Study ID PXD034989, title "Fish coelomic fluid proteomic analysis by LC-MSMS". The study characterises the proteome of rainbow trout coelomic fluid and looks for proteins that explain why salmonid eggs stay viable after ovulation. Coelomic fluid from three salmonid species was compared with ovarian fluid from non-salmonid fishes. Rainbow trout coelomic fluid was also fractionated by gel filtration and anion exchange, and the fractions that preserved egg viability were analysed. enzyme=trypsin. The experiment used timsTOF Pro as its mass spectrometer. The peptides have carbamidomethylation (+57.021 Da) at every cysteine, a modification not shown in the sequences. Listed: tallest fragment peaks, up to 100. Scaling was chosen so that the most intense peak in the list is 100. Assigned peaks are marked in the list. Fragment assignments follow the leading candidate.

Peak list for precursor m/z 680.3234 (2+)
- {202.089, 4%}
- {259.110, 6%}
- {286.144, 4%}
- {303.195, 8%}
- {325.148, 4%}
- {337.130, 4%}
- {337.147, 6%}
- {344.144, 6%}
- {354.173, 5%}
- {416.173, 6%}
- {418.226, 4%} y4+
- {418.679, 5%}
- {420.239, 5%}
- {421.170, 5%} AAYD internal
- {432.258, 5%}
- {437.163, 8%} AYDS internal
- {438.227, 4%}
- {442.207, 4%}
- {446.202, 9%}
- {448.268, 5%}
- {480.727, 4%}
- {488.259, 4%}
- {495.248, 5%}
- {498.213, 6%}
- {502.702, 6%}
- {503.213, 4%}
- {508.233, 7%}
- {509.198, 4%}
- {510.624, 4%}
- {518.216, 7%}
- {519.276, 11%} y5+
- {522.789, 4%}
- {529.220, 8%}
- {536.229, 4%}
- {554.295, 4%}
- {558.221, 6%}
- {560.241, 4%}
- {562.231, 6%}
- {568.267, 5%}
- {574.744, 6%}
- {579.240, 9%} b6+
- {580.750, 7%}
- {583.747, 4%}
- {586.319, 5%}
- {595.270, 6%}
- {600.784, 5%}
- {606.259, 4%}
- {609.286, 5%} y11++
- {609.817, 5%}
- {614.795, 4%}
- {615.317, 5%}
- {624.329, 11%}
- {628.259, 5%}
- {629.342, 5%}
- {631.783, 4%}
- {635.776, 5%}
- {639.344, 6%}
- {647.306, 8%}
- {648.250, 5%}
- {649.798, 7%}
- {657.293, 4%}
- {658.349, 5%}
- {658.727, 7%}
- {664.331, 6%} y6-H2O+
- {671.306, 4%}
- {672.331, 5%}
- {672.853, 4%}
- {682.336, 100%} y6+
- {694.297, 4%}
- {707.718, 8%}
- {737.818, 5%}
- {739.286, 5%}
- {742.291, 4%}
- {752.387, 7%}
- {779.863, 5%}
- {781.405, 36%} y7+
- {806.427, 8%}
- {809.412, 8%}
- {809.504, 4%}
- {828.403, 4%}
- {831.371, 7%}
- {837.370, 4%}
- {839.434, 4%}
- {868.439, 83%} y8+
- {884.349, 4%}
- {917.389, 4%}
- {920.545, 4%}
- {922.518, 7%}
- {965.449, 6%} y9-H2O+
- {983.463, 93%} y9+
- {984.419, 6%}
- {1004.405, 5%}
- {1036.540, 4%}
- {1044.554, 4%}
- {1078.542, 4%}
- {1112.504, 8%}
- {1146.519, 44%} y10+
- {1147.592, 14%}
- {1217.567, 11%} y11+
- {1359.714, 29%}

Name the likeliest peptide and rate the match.
AAAYDSVYTDGVK [very high, 99%]